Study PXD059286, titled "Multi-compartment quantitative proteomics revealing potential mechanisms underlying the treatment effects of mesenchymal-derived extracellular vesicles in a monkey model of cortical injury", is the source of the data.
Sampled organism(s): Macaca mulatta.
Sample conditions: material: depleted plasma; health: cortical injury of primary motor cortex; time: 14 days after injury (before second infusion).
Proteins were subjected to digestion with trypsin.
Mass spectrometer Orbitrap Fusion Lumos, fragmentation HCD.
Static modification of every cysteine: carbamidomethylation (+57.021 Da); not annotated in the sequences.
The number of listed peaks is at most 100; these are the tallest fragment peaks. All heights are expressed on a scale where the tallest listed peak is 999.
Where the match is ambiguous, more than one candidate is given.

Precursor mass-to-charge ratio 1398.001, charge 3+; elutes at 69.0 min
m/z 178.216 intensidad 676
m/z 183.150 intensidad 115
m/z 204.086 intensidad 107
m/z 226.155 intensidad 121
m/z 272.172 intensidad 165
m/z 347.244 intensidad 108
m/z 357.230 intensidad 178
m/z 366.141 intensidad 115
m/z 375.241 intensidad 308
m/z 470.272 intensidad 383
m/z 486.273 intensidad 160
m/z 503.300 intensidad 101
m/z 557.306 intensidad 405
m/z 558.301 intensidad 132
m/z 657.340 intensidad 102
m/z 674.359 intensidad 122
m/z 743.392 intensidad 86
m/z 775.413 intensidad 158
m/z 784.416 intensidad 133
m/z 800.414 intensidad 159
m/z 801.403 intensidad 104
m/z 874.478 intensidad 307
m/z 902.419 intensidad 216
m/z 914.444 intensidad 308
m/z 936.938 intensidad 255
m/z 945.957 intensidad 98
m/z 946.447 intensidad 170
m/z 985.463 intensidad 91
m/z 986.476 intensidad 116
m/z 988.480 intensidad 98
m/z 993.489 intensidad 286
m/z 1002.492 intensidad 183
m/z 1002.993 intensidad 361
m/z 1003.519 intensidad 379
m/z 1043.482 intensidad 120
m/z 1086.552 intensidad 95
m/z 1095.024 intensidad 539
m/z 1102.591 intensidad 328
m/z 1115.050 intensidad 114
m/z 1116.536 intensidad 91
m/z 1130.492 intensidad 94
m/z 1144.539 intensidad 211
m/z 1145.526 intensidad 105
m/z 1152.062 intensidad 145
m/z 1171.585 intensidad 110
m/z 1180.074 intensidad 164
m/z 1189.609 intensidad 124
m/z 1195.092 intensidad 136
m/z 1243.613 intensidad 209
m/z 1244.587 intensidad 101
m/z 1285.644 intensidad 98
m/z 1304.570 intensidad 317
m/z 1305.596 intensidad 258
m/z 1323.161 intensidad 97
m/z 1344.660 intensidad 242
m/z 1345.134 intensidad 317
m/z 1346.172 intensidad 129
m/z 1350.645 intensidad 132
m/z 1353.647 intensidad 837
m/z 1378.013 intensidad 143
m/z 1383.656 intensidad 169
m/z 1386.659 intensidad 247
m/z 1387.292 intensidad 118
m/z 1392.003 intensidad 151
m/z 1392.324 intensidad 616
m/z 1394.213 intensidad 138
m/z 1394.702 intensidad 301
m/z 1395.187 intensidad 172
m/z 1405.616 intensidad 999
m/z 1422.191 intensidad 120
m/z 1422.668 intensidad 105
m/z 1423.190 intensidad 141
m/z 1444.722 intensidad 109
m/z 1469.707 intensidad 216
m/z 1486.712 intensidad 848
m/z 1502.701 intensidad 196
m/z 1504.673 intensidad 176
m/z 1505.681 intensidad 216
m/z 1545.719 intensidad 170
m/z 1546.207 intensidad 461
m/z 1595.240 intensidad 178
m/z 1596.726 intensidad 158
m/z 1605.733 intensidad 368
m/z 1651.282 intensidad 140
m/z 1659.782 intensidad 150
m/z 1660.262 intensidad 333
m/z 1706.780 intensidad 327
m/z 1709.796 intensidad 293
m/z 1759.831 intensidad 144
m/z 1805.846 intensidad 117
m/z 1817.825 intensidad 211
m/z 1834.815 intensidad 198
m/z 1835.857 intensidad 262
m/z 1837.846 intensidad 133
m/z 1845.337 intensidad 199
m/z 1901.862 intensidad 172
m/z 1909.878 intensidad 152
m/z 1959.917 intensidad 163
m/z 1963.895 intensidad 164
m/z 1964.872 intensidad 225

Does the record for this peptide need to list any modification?
The answer is no.

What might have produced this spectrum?
1) KFVQGNTVEVSCHPGYSLPKEQTTVTCTENGWSPTPR, 99%

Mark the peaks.
272.17 y2
470.27 y4
557.31 y5
743.39 y6
800.41 y7
914.44 y8
1043.48 y9
1144.54 y10
1304.57 y11
1405.62 y12
1504.67 y13
1605.73 y14
1706.78 y15
1834.82 y16
1963.90 y17
1095.02 y19^2
1195.09 y21^2
1353.65 y24^2
1422.19 y25^2
1545.72 y27^2
1595.24 y28^2
1659.78 y29^2
1759.83 y31^2
1845.34 y33^2
375.24 b3
503.30 b4
674.36 b6
775.41 b7
874.48 b8
1003.52 b9
1102.59 b10
1189.61 b11
1486.71 b13
902.42 b16^2
945.96 b17^2
1002.49 b18^2
1115.05 b20^2
1243.61 b22^2
1344.66 b24^2
1394.21 b25^2
1444.72 b26^2
1817.83 y16-NH3
1345.13 y24-NH3^2
357.23 b3-H2O
486.27 b4-NH3
657.34 b6-NH3
986.48 b9-NH3
1469.71 b13-NH3
936.94 b17-H2O^2
993.49 b18-H2O^2
1285.64 b23-NH3^2
1901.86 b34-NH3^2
347.24 a3
1392.00 parent-H2O^3
1392.32 parent-NH3^3
226.16 internal-PK
1002.99 b18^2 iso1
1394.70 b25^2 iso1
1505.68 y13 iso1

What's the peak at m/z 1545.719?
At m/z 1545.719: y27^2, corresponding to the last 27 residues (SCHPGYSLPKEQTTVTCTENGWSPTPR), charge 2+.

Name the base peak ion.
m/z 1405.616 is assigned as y12, that is, the last 12 residues (TCTENGWSPTPR), charge 1+.

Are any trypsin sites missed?
2 (after K1 and K20).